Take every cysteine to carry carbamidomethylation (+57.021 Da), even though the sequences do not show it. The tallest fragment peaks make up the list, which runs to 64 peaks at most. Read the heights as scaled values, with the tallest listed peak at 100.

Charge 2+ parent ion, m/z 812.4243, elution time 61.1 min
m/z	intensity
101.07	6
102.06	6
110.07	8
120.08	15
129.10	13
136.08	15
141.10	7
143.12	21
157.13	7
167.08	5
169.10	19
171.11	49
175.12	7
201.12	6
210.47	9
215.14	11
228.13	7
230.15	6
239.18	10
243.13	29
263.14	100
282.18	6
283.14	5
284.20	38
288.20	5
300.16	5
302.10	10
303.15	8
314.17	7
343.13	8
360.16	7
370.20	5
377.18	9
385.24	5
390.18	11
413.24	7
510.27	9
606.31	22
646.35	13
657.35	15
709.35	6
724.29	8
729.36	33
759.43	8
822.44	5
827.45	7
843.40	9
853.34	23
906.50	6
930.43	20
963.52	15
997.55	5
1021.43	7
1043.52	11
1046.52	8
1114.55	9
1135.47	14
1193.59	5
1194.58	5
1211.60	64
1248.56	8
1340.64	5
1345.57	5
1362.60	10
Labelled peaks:
| m/z | ion |
|---|---|
| 102.06 | Imm-E |
| 110.07 | Imm-H |
| 120.08 | Imm-F |
| 141.10 | PA-CO internal |
| 143.12 | a2 |
| 169.10 | PA internal |
| 171.11 | b2 |
| 201.12 | LS internal |
| 215.14 | LE-CO internal |
| 243.13 | LE internal |
| 282.18 | PAL internal |
| 284.20 | b3 |
| 303.15 | y2 |
| 385.24 | a4 |
| 390.18 | y3 |
| 413.24 | b4 |
| 606.31 | y11 2+ |
| 729.36 | y6 |
| 843.40 | y7 |
| 930.43 | y8 |
| 1043.52 | y9 |
| 1114.55 | y10 |
| 1193.59 | y11-H2O |
| 1194.58 | y11-NH3 |
| 1211.60 | y11 |
| 1340.64 | y12 |
Proposed sequence: AVLEPALSNPEISHF
Est. probability: 99%
Modified residues: none; Theoretical neutral mass: 1622.8304 Da; Error: +2.2 ppm; Intensity explained: 51%; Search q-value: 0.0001; Precursor neutral mass: 1622.834 Da; Peptide ends: one end was not made by the enzyme

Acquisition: The sample is from Actinia fragacea. Experimental condition: extract: SDT buffer protein extract, trypsin digest. Proteolytic enzyme: trypsin. Recorded with HCD fragmentation (instrument: Q Exactive HF).